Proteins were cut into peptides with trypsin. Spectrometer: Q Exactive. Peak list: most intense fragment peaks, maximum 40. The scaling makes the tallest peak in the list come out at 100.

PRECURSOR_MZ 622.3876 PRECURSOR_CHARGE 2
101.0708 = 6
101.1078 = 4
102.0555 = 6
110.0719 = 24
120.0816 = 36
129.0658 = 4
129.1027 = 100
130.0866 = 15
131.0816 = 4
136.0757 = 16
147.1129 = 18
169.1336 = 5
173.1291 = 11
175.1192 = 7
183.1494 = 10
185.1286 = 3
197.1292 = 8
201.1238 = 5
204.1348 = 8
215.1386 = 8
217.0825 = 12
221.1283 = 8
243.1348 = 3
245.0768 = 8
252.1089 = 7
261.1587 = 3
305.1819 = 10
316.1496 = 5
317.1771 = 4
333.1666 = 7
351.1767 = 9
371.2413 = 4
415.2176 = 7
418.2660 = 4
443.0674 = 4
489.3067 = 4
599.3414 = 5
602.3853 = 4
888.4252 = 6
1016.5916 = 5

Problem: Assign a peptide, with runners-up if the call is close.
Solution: KVTDVVLALTGK
Confidence: very strong

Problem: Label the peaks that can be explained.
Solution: [(147.1129, "y1 +K"), (204.1348, "y2 +G"), (305.1819, "y3 +T"), (418.2660, "y4 +L"), (489.3067, "y5 +A"), (602.3853, "y6 +L"), (1016.5916, "y10"), (129.1027, "y1-H2O"), (130.0866, "y1-NH3"), (101.1078, "a1")]

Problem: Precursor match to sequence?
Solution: Error in ppm: +4.7 (calculated m/z 622.3846).